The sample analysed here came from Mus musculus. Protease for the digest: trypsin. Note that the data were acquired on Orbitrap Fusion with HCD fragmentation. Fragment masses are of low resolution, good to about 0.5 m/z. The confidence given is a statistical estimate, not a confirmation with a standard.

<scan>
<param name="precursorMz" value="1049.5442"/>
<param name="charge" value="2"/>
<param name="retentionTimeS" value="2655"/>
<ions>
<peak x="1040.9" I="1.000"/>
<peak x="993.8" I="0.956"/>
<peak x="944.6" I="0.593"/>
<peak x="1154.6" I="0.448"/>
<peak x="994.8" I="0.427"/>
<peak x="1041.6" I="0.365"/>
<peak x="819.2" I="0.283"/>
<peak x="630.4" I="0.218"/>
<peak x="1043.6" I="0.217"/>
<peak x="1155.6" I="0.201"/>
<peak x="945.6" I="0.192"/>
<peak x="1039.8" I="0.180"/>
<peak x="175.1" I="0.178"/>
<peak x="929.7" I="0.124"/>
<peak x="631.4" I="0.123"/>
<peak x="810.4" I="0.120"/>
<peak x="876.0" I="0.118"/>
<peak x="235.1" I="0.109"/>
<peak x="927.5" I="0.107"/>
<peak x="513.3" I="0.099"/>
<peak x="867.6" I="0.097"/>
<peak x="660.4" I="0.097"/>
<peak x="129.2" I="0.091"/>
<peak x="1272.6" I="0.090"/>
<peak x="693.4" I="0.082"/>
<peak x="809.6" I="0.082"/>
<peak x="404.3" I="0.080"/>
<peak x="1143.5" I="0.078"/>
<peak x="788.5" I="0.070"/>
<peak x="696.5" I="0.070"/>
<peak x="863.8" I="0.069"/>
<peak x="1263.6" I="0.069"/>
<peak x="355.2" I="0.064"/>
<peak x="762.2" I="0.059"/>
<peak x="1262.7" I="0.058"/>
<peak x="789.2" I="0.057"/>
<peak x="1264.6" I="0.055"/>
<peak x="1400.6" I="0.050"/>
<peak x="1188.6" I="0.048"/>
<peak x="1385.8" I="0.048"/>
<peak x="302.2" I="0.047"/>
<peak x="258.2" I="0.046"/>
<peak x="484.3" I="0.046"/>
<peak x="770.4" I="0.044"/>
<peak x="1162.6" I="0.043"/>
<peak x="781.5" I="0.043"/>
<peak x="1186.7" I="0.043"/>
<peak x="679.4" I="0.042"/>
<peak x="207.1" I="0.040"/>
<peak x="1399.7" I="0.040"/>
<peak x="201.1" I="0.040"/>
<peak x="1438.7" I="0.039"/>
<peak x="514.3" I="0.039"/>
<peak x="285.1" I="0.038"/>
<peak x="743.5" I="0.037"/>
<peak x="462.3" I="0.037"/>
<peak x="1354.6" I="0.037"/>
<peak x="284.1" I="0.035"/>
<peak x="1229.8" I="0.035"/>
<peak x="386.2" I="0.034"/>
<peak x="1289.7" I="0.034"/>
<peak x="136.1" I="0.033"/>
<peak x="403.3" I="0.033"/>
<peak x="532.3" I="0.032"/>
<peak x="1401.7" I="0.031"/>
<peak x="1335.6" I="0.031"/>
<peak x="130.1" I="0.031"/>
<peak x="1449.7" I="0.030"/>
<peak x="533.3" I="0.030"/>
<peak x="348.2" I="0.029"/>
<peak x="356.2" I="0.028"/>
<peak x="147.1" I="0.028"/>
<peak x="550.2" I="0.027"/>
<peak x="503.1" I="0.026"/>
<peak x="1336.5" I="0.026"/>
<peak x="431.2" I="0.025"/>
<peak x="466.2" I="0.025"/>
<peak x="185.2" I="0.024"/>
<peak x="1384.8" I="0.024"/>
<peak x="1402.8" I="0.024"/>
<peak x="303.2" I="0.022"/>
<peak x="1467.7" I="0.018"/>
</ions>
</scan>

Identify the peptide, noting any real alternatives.
* YAINPHLTEDQRFPQLR (99%)

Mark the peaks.
- 175.1: y1
- 207.1: a2
- 235.1: b2
- 348.2: b3
- 462.3: b4
- 513.3: y4
- 514.3: y4 13C
- 660.4: y5
- 679.4: b6-NH3
- 696.5: b6
- 781.5: a7
- 809.6: b7
- 819.2: y13^2
- 876.0: y14^2
- 927.5: y7-NH3
- 944.6: y7
- 945.6: y7 13C
- 1040.9: precursor-H2O^2
- 1154.6: b10
- 1155.6: b10 13C
- 1188.6: y9
- 1272.6: y10-NH3
- 1289.7: y10
- 1384.8: y11-H2O
- 1385.8: y11-NH3
- 1438.7: b12

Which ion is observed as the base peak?
m/z 1040.9: precursor-H2O^2, the whole peptide after loss of water.

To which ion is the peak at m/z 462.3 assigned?
m/z 462.3, ion b4, the first 4 residues (YAIN), charge 1+.

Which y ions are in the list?
y1, y4, y5, y7, y9, y10, y13 and y14.